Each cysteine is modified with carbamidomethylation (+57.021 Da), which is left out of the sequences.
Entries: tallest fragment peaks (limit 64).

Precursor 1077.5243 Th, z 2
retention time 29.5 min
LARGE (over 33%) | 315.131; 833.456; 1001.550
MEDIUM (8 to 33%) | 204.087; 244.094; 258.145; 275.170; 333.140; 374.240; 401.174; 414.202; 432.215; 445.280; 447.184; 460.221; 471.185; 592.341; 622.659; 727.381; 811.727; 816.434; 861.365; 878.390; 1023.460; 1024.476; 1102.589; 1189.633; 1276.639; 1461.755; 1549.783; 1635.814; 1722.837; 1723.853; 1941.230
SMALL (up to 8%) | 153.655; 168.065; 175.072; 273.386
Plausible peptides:
1. SSSAVSSSNASSTPAPGSFAVQK, 0.99
PTMs: none | Bond coverage: 14 of 22 | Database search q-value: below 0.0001
Peak assignments: 275.170 -> y2, 374.240 -> y3, 445.280 -> y4, 592.341 -> y5, 833.456 -> y8, 1001.550 -> y10, 1102.589 -> y11, 1189.633 -> y12, 1276.639 -> y13, 1461.755 -> y15, 1635.814 -> y17, 1722.837 -> y18, 175.072 -> b2, 333.140 -> b4, 432.215 -> b5, 878.390 -> b10, 258.145 -> y2-NH3, 816.434 -> y8-NH3, 244.094 -> b3-H2O, 315.131 -> b4-H2O, 414.202 -> b5-H2O, 861.365 -> b10-NH3, 460.221 -> int PGSFA, 1723.853 -> y18 M+1

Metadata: enzyme=trypsin. The peptide ions were fragmented by HCD.